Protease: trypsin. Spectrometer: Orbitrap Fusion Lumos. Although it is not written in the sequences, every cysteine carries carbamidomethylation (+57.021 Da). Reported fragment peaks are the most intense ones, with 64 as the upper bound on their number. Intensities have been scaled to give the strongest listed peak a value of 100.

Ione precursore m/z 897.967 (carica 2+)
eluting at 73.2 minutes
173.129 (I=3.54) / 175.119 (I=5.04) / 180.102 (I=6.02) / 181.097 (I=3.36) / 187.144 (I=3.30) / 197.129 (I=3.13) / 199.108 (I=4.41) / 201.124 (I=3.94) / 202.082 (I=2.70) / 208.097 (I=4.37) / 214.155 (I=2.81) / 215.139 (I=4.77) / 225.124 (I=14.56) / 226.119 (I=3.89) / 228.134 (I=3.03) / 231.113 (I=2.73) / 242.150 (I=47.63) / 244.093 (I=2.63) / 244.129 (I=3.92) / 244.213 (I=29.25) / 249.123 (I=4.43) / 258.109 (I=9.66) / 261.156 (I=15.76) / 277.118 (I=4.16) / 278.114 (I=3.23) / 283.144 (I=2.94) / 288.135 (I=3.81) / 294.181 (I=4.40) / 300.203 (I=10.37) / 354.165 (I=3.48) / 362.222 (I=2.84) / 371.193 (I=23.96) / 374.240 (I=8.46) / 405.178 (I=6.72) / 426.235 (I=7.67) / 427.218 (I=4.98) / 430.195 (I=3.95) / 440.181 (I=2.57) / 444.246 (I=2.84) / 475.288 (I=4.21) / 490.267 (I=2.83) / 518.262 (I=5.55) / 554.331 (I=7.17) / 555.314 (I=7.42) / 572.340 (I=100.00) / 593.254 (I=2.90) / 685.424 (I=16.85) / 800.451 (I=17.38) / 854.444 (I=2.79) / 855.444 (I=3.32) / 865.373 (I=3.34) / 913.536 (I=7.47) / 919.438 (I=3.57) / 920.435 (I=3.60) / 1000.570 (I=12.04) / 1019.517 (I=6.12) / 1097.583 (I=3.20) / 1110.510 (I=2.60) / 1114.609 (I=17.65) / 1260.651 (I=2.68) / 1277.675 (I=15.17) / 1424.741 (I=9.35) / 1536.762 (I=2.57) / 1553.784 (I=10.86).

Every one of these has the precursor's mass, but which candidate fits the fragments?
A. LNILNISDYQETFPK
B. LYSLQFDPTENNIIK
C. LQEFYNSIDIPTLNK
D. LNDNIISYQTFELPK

Candidate C. Compare the matched b and y ions: 1 for A, 0 for B, 16 for C and 1 for D.

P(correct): 0.99
Assignments: 261.156 -> y2; 374.240 -> y3; 475.288 -> y4; 572.340 -> y5; 685.424 -> y6; 800.451 -> y7; 913.536 -> y8; 1000.570 -> y9; 1114.609 -> y10; 1277.675 -> y11; 1424.741 -> y12; 1553.784 -> y13; 242.150 -> b2; 371.193 -> b3; 518.262 -> b4; 1110.510 -> b9; 244.129 -> y2-NH3; 554.331 -> y5-H2O; 555.314 -> y5-NH3; 1097.583 -> y10-NH3; 1260.651 -> y11-NH3; 1536.762 -> y13-NH3; 225.124 -> b2-NH3; 354.165 -> b3-NH3; 865.373 -> b7-NH3; 214.155 -> a2; 490.267 -> a4; 173.129 -> internal SI-CO; 181.097 -> internal PT-H2O; 187.144 -> internal TL-CO; 197.129 -> internal TL-H2O; 199.108 -> internal PT; 201.124 -> internal SI; 202.082 -> internal NS; 215.139 -> internal TL; 228.134 -> internal LN; 249.123 -> internal EF-CO; 258.109 -> internal QE; 277.118 -> internal EF; 278.114 -> internal YN; 405.178 -> internal QEF; 426.235 -> internal PTLN; 427.218 -> internal DIPT; 430.195 -> internal NSID; 440.181 -> internal EFY